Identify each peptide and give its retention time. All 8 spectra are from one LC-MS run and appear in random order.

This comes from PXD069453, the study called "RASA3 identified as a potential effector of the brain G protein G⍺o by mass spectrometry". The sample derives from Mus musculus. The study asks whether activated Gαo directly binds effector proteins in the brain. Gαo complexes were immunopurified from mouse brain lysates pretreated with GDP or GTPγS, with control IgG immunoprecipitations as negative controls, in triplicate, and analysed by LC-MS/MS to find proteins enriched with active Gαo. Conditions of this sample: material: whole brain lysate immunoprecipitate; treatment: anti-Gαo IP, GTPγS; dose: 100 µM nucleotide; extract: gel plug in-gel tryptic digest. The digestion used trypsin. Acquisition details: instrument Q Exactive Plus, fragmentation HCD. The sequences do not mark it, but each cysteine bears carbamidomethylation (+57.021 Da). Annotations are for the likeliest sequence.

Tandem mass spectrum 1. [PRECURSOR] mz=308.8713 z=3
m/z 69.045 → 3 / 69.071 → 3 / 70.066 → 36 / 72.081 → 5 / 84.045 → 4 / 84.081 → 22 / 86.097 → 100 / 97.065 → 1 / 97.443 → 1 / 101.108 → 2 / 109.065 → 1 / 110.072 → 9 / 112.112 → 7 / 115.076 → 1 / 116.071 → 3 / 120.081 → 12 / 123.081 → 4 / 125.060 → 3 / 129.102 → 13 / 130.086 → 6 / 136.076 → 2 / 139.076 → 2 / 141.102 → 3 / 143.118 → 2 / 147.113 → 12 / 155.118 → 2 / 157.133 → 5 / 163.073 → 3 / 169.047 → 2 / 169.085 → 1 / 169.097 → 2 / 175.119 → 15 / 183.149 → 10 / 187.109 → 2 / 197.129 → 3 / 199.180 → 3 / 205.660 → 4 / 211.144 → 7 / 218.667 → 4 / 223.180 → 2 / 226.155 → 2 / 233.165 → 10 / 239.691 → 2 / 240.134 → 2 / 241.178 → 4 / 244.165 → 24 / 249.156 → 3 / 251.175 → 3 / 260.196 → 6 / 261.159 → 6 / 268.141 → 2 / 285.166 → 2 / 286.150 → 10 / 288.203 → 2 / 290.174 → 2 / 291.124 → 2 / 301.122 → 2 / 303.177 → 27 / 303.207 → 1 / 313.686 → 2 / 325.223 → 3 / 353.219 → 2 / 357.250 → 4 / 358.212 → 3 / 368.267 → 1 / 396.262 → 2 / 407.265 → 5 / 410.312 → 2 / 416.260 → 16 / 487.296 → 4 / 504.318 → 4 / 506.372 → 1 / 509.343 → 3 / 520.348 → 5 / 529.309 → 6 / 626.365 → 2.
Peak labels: 70.066 (imm(P)); 72.081 (imm(V)); 84.045 (imm(Q-NH3)); 84.081 (imm(K-NH3)); 86.097 (imm(L/I)); 101.108 (a1); 175.119 (y1); 197.129 (internal PV); 211.144 (b4-NH3 2+); 226.155 (b2); 285.166 (y2-H2O); 286.150 (y2-NH3); 303.177 (y2); 303.207 (b6-NH3 2+); 325.223 (b3); 416.260 (y3); 487.296 (y4); 509.343 (b5)
Suggested sequence: KPVLALQR [99%]
Elution time: 69.8 minutes

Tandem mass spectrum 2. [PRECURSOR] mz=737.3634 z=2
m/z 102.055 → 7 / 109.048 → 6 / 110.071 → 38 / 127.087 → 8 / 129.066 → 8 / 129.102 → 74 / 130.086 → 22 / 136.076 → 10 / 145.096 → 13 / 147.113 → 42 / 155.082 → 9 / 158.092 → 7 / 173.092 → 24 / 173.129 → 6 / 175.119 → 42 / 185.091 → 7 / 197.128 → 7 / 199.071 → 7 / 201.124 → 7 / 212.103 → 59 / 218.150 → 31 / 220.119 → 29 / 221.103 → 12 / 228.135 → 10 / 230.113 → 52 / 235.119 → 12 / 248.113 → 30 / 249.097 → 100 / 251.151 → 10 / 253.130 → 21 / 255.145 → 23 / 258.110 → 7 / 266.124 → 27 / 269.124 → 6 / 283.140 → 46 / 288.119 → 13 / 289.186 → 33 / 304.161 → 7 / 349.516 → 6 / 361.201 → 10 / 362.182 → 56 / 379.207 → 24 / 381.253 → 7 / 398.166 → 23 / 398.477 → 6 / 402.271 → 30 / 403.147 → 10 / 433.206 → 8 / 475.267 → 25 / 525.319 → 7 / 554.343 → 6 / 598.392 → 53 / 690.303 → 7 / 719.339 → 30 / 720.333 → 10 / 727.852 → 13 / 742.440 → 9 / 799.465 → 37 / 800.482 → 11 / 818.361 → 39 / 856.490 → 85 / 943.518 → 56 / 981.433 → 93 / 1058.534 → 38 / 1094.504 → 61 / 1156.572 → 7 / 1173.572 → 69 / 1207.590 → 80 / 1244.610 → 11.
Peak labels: 129.066 (b2); 129.102 (y1-H2O); 130.086 (y1-NH3); 147.113 (y1); 201.124 (y2-NH3); 212.103 (b3-H2O); 218.150 (y2); 230.113 (b3); 283.140 (b4-H2O); 288.119 (internal TAD); 289.186 (y3); 398.166 (b5-H2O); 402.271 (y4); 403.147 (internal TADD); 598.392 (y6); 742.440 (y8); 799.465 (y9); 856.490 (y10); 943.518 (y11); 1173.572 (y13); 1244.610 (y14)
Suggested sequence: GATADDSGGGSPVLAAK [99%]
Elution time: 48.2 minutes

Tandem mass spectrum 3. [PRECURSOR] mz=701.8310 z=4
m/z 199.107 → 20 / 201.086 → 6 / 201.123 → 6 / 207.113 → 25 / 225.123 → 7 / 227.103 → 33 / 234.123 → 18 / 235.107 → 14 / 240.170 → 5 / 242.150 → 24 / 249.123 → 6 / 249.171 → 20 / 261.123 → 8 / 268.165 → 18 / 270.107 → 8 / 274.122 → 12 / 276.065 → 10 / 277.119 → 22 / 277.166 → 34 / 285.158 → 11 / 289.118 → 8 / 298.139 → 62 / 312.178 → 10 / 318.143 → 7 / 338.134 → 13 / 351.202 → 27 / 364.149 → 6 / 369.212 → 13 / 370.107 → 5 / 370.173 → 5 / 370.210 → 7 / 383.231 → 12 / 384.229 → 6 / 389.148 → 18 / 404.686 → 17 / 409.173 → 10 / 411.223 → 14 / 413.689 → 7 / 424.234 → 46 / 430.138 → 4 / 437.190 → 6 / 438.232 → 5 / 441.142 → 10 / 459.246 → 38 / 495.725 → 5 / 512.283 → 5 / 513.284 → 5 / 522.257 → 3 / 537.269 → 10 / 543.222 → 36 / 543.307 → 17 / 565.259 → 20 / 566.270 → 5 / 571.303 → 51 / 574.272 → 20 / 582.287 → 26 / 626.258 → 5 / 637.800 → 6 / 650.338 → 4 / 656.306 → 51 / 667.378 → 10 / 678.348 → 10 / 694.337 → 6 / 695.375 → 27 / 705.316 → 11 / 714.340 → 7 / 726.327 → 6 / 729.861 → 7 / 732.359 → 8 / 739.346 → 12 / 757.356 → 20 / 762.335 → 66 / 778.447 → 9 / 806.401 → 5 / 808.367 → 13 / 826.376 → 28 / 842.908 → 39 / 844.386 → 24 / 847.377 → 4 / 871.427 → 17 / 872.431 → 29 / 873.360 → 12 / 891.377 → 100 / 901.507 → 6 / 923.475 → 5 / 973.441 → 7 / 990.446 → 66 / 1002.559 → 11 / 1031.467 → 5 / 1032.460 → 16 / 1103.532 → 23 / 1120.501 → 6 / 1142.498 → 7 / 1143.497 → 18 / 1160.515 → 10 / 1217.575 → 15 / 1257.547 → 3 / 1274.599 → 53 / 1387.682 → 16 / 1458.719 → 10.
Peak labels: 199.107 (internal EP-CO); 201.086 (internal EA); 207.113 (internal SF-CO); 227.103 (internal EP); 235.107 (internal SF); 242.150 (internal ALG); 249.123 (internal FE-CO); 268.165 (internal PGL); 270.107 (internal DPG); 274.122 (b2); 276.065 (internal CD); 277.119 (internal FE); 285.158 (internal LGN); 298.139 (internal PEA); 312.178 (y2); 364.149 (internal SFE); 369.212 (internal PGLT); 389.148 (b3); 411.223 (internal PEAL); 430.138 (internal CDPG); 437.190 (y7-H2O 2+); 459.246 (y3); 495.725 (y8 2+); 543.222 (b5); 574.272 (y4); 582.287 (internal PEALGN); 637.800 (y11 2+); 656.306 (b6); 694.337 (y12 2+); 705.316 (y5); 729.861 (y13 2+); 739.346 (b7-H2O); 757.356 (b7); 762.335 (y6); 826.376 (b8-H2O); 842.908 (y15 2+); 844.386 (b8); 873.360 (y7-H2O); 891.377 (y7); 973.441 (b9-H2O); 990.446 (y8); 1103.532 (y9); 1120.501 (b10); 1274.599 (y11); 1387.682 (y12); 1458.719 (y13)
Suggested sequence: ICDPGLTSFEPEALGNLVEGMDFHR [99%]
Elution time: 160.8 minutes

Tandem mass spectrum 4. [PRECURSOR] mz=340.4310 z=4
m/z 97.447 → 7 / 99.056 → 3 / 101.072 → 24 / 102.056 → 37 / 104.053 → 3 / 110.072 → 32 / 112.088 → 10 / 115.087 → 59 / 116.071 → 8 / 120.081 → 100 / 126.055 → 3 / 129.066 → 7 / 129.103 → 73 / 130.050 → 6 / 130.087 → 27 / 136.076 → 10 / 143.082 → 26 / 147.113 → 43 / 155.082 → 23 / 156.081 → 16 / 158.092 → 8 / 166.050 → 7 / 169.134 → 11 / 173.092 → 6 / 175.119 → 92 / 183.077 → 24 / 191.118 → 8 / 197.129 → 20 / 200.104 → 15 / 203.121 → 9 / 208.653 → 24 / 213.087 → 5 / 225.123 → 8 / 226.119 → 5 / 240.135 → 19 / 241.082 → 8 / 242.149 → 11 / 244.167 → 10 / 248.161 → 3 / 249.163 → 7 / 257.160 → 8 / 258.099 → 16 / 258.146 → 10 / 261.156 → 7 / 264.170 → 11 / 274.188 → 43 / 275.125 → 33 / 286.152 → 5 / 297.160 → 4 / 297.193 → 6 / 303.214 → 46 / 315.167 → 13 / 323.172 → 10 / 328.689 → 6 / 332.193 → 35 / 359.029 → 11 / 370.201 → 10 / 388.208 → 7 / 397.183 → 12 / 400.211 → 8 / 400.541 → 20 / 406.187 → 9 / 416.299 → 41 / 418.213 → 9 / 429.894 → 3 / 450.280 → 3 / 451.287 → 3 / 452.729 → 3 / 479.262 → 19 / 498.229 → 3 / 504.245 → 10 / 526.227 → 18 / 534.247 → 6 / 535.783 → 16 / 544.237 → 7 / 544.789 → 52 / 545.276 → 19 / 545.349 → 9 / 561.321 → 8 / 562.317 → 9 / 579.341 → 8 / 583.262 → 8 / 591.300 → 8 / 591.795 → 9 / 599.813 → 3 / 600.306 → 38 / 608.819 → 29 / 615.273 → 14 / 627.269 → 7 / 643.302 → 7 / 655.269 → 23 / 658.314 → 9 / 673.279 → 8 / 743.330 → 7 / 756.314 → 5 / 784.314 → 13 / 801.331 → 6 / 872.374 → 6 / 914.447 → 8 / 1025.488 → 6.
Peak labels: 101.072 (imm(Q)); 102.056 (imm(E)); 112.088 (imm(R-NH3)); 115.087 (a2); 143.082 (b2); 158.092 (y1-NH3); 175.119 (y1); 208.653 (y3 2+); 264.170 (y4-H2O 2+); 303.214 (y2); 328.689 (y5-H2O 2+); 416.299 (y3); 429.894 (y10 3+); 535.783 (y8-H2O 2+); 544.237 (internal EREE); 544.789 (y8 2+); 599.813 (y9-H2O 2+); 600.306 (y9-NH3 2+); 608.819 (y9 2+)
Suggested sequence: AAQEREEELKR [99%]
Elution time: 22.8 minutes

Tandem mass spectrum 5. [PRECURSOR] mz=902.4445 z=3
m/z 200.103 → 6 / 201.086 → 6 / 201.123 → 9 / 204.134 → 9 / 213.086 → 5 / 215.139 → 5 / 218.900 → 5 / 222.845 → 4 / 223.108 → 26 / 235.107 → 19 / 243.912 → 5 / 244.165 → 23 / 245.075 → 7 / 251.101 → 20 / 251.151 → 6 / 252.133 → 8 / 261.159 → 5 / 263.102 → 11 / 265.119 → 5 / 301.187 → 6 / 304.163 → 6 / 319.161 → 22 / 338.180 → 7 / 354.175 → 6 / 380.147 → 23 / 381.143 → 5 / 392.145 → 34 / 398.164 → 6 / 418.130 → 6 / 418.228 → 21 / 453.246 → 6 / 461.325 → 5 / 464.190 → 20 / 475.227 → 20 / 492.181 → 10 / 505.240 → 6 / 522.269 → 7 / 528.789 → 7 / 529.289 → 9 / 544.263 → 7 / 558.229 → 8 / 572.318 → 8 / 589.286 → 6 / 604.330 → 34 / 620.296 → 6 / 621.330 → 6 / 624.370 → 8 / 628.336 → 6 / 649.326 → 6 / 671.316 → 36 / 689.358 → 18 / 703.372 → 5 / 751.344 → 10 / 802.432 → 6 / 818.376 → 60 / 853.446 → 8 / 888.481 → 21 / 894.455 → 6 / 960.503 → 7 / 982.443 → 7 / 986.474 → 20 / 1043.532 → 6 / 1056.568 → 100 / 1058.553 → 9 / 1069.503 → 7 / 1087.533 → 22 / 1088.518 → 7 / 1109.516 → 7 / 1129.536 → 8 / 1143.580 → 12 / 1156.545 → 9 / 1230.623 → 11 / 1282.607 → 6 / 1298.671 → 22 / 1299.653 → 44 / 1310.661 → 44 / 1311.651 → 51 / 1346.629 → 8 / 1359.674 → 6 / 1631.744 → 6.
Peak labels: 204.134 (y2); 319.161 (y3); 354.175 (internal PAAN); 418.228 (y4); 453.246 (internal PAANV); 528.789 (y11 2+); 529.289 (y11 2+ 13C); 544.263 (b10 2+); 558.229 (b5); 604.330 (y6); 671.316 (b6); 818.376 (b7); 888.481 (y9); 986.474 (b9); 1056.568 (y11); 1069.503 (b10-H2O); 1087.533 (b10); 1156.545 (b11-H2O); 1230.623 (y13); 1346.629 (b13); 1359.674 (y14); 1631.744 (b16-H2O)
Suggested sequence: DASFHIFPATSTAESSPAANVSVVDGK [99%]
Elution time: 125.2 minutes

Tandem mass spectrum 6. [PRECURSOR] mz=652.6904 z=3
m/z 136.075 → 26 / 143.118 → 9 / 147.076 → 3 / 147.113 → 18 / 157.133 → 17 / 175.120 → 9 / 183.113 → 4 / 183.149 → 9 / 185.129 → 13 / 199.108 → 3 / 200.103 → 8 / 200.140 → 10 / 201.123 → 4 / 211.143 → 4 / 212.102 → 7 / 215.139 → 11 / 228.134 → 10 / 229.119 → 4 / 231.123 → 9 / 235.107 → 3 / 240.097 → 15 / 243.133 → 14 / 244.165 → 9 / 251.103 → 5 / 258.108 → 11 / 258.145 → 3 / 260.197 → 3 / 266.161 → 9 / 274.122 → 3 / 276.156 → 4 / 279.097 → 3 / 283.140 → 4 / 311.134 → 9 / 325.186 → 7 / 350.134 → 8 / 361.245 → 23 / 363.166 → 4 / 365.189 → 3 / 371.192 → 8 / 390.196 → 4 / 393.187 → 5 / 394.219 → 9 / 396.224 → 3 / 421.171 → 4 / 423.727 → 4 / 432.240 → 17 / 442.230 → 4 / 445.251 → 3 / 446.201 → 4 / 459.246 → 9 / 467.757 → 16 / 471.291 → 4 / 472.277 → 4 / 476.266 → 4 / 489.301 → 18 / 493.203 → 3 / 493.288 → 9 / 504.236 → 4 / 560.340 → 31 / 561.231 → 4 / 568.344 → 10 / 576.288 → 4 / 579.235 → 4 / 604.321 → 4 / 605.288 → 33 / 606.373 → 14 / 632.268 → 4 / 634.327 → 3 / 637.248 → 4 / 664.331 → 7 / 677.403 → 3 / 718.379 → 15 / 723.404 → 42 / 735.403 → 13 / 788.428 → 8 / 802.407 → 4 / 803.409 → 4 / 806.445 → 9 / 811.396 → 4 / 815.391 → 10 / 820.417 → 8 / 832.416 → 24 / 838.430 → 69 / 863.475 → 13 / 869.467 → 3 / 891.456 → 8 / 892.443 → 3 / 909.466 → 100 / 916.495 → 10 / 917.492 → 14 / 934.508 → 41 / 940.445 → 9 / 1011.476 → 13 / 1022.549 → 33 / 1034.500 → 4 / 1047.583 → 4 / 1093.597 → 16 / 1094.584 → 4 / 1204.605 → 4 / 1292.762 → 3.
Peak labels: 136.075 (imm(Y)); 147.113 (y1); 157.133 (internal AL-CO); 185.129 (internal AL); 200.103 (internal QA); 200.140 (internal QV-CO); 215.139 (internal TI); 228.134 (internal QV); 235.107 (internal YA); 240.097 (internal EQ-H2O); 243.133 (internal LE); 251.103 (internal DY-CO); 258.108 (internal EQ); 260.197 (y2); 266.161 (b2); 279.097 (internal DY); 350.134 (internal ADY); 361.245 (y3); 363.166 (internal YAQ); 371.192 (internal LEQ); 394.219 (b3); 421.171 (internal ADYA); 423.727 (b7-NH3 2+); 432.240 (b7 2+); 442.230 (internal LEQA); 459.246 (b8-NH3 2+); 467.757 (b8 2+); 471.291 (y4-H2O); 472.277 (y4-NH3); 476.266 (b4-NH3); 489.301 (y4); 493.288 (b4); 560.340 (y5); 606.373 (b5); 718.379 (b6-NH3); 723.404 (y6); 820.417 (y7-H2O); 838.430 (y7); 863.475 (b7); 891.456 (y8-H2O); 892.443 (y8-NH3); 909.466 (y8); 916.495 (b8-H2O); 917.492 (b8-NH3); 934.508 (b8); 1022.549 (y9); 1047.583 (b9); 1093.597 (y10)
Suggested sequence: KHQVLEQALADYAQTIK [99%]
Elution time: 112.1 minutes

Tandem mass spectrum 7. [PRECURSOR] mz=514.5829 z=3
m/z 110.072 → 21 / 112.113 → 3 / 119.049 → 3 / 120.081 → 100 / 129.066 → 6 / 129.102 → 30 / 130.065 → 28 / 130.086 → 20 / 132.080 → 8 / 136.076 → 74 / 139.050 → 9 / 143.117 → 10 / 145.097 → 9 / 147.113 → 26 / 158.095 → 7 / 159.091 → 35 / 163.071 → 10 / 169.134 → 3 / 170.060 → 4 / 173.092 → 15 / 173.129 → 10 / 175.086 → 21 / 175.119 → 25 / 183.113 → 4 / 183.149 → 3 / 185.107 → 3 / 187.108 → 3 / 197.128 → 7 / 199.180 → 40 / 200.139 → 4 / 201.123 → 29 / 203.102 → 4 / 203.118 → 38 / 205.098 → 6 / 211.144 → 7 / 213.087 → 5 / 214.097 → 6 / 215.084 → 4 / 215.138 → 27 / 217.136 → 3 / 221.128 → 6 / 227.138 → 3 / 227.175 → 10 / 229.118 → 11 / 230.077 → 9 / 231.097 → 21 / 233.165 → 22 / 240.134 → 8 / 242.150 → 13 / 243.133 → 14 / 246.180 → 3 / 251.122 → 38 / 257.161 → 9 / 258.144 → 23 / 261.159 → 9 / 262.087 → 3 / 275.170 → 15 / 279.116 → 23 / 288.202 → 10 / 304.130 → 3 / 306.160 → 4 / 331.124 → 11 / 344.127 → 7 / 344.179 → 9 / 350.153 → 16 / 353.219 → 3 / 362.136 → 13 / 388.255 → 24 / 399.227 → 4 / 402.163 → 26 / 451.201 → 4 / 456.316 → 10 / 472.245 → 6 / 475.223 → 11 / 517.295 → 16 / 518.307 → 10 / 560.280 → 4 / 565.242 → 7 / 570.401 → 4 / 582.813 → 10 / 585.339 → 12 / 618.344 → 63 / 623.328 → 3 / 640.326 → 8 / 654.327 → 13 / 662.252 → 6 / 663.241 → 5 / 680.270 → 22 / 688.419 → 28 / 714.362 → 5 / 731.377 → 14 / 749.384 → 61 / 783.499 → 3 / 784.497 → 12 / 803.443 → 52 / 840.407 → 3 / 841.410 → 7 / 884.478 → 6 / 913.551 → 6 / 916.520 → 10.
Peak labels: 120.081 (imm(F)); 129.102 (y1-H2O); 130.086 (y1-NH3); 147.113 (y1); 251.122 (a2); 257.161 (y2-H2O); 258.144 (y2-NH3); 275.170 (y2); 279.116 (b2); 304.130 (internal MAT); 331.124 (internal TND); 344.127 (internal MTE-H2O); 344.179 (internal TEL); 350.153 (b3); 362.136 (internal MTE); 388.255 (y3); 402.163 (internal ATND); 451.201 (b4); 475.223 (internal LMTE); 517.295 (y4); 565.242 (b5); 618.344 (y5); 662.252 (b6-H2O); 663.241 (b6-NH3); 680.270 (b6); 731.377 (y6-H2O); 749.384 (y6)
Suggested sequence: FMATNDLMTELQK [99%]
Elution time: 122.2 minutes

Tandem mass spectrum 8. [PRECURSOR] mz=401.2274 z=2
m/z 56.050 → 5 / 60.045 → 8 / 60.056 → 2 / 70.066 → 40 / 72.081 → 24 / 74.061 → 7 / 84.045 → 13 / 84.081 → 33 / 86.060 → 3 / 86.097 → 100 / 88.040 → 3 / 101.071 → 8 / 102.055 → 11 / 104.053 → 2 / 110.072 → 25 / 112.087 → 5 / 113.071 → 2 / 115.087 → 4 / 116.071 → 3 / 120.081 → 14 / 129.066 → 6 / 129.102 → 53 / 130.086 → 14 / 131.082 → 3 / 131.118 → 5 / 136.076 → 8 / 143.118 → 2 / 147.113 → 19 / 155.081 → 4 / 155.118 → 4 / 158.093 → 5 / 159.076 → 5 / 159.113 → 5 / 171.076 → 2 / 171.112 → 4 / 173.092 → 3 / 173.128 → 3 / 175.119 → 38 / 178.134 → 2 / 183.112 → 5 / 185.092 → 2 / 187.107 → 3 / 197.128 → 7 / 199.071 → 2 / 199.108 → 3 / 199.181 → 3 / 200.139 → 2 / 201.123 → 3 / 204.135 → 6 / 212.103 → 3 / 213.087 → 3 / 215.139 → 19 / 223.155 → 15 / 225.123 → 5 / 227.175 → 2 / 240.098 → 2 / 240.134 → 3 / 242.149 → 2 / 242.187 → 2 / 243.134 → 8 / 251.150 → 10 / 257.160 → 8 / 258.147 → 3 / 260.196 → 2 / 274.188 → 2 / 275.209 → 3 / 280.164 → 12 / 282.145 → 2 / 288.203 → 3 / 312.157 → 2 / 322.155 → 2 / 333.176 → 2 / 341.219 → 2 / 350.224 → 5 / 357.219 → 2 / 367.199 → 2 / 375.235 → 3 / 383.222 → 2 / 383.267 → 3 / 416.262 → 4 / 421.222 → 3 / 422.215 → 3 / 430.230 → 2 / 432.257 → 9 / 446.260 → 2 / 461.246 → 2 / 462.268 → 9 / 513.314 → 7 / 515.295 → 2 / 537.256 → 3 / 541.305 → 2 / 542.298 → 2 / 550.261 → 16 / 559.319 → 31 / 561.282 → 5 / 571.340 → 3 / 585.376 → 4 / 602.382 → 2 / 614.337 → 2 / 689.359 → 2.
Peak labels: 60.045 (imm(S)); 70.066 (imm(P)); 72.081 (imm(V)); 74.061 (imm(T)); 84.045 (imm(E-H2O)); 86.097 (imm(L/I)); 102.055 (imm(E)); 112.087 (imm(R-NH3)); 158.093 (y1-NH3); 175.119 (y1); 215.139 (a2); 225.123 (b2-H2O); 243.134 (b2); 257.160 (y2-NH3); 274.188 (y2); 280.164 (y5 2+); 375.235 (y3); 462.268 (y4); 541.305 (y5-H2O); 542.298 (y5-NH3); 559.319 (y5)
Suggested sequence: LEPSTVR [90%]
Elution time: 32.4 minutes